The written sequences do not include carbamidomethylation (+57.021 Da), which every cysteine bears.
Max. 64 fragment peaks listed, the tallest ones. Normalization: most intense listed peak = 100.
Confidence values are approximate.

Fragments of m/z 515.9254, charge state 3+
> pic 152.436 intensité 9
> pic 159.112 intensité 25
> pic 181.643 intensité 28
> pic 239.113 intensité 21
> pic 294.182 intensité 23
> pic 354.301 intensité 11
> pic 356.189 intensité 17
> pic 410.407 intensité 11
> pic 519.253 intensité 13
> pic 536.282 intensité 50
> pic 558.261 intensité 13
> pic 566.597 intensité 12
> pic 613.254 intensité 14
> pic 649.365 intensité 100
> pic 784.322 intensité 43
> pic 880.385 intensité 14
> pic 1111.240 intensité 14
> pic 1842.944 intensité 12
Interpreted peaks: 649.365 y5 | 536.282 y4 | 784.322 b8 | 294.182 y2 | 239.113 b2 | 356.189 int. INQ | 613.254 b6 | 880.385 b9-NH3 | 519.253 y4-NH3
ID: THDASTNGLINQFK (confidence 90%)
Chemical formula: C66H104N20O23 | Calculated monoisotopic mass: 1544.7583 Da | Error: -2.6 ppm | Bond coverage: 6 of 13 | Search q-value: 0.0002 | Protein match: Glucose-6-phosphate isomerase (PGI1, P12709) | Observed mass: 1544.754 Da | Residues the ladder does not order: T1-H2, D3-T6, N7-G8, N11-Q12, F13-K14

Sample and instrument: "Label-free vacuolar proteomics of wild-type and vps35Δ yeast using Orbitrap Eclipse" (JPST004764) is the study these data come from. The analysed material came from Saccharomyces cerevisiae. Sample details: strain: BY4741; material: isolated vacuoles; genotype: wild type; time: stationary phase. Cleavage enzyme: trypsin. Which instrument and fragmentation? Orbitrap Eclipse and HCD.